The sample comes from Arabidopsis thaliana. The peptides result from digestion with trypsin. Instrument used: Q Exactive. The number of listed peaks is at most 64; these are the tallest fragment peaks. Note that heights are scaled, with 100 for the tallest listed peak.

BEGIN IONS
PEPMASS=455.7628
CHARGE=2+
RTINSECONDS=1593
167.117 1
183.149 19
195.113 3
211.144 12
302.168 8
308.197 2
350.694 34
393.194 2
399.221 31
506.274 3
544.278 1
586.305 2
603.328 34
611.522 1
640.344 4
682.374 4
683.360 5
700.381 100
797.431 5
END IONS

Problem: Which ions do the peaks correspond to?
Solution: 700.381 is y6 | 350.694 is y6++ | 603.328 is y5 | 399.221 is y7++ | 183.149 is a2 | 211.144 is b2 | 302.168 is y5++ | 683.360 is y6-NH3 | 797.431 is y7 | 682.374 is y6-H2O | 506.274 is y4 | 195.113 is int PP | 586.305 is y5-NH3 | 393.194 is y3 | 308.197 is b3 | 167.117 is int PP-CO

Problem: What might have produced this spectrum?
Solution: LPPPLMSR 0.99